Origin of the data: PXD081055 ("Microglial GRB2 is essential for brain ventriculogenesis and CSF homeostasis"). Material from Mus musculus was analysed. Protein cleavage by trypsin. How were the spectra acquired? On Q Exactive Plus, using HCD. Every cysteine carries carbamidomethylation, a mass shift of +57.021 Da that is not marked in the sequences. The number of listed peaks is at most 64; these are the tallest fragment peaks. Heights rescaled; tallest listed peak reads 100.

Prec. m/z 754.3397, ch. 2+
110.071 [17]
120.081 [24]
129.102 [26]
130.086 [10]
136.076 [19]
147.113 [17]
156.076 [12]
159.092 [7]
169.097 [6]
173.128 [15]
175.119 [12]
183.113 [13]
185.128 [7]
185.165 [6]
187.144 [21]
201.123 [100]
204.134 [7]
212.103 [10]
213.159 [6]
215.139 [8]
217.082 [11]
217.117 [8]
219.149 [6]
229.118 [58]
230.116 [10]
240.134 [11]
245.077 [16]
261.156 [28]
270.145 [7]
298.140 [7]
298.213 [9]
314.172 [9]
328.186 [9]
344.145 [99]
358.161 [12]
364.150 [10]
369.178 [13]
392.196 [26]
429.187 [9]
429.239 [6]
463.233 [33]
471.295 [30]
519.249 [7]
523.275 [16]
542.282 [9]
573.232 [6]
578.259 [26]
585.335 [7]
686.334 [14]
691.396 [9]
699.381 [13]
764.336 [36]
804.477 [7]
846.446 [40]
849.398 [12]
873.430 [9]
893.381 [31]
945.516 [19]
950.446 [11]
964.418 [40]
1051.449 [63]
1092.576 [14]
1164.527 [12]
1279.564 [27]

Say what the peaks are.
ion	m/z
y1	147.113
y2	204.134
y3	261.156
y4	392.196
y5	463.233
y6	578.259
y7	764.336
y8	893.381
y9	964.418
y10	1051.449
y11	1164.527
y12	1279.564
b2	229.118
b3	344.145
y1-H2O	129.102
y1-NH3	130.086
a2	201.123
internal ED-CO	217.082
internal ED	245.077
internal EDL	358.161
immonium W	159.092

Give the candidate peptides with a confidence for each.
1. VEDLSAEWDAMGGK [high]

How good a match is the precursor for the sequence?
Taking 754.3403 as the calculated m/z, the error equals -0.8 ppm.

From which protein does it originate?
Fibronectin type III and SPRY domain-containing protein 1 (Fsd1, Q7TPM6), residues 283 to 296.

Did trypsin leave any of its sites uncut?
It has none.